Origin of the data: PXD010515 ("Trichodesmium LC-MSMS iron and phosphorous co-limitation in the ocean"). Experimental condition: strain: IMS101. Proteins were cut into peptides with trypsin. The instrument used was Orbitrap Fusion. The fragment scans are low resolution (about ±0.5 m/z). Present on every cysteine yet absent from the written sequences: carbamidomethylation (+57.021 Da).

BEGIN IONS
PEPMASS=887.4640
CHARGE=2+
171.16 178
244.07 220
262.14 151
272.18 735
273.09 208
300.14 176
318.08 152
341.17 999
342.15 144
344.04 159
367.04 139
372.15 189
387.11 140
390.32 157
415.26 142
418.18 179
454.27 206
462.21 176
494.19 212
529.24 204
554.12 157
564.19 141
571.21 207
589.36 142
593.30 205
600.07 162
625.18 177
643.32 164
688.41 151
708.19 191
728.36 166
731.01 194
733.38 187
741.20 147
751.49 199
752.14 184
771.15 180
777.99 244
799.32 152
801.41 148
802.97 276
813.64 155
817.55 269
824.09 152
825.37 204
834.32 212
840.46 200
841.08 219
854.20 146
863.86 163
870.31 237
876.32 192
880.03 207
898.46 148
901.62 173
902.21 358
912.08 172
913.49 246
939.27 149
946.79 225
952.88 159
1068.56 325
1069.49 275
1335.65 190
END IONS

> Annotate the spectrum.
y2+ +PK 244.07 | y3+ +P 341.17 | y4+ +L 454.27 | y11+ 1068.56 | b2+ +LG 171.16 | b3+ +M[+15.9949] 318.08 | b6+ +GAF 593.30 | b3-H2O+ 300.14 | a5+ 418.18 | y11+ isotope 1069.49

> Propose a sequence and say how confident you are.
LGM[+15.9949]GAFLGVAQGSDLPPK [0.99]

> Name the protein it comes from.
Probable cytosol aminopeptidase (pepA, Q11A96), residues 228 to 245.

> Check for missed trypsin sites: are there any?
Count: 0.